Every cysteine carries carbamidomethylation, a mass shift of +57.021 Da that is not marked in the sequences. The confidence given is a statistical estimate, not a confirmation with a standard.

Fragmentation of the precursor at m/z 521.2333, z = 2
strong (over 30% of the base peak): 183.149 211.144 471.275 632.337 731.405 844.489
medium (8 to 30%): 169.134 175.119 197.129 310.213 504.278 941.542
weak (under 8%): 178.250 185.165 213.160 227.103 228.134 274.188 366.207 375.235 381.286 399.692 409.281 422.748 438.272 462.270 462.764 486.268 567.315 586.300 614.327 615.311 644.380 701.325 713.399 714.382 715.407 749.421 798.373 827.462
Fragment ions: y1 +R 175.119, y4 +FTY 586.300, y5 +D 701.325, y6 +P 798.373, y6^2 399.692
Assignment: ENPDFTYR
Certainty: highly likely, 90%
PTMs: none
Elemental formula: C46H64N12O16
Theoretical neutral mass: 1040.4563 Da
Intensity explained: 3%
Cleavages seen: 4 of 7
Measured neutral mass: 1040.452 Da
Probable second peptide in the scan: VPLVQETVR (2+), giving b2 197.129, y2 274.188, b3 310.213, y3 375.235, b4 409.281, y4 504.278, y5 632.337, y6 731.405, y7 844.489, y8 941.542

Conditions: The biological source of the sample is Moorella thermoacetica ATCC 39073. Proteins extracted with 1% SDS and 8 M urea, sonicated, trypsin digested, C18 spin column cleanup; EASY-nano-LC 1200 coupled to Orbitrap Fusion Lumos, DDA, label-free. Conditions of this sample: strain: ATCC 39073. Digestion enzyme: trypsin. MS2 spectra: HCD, acquired on Orbitrap Fusion Lumos.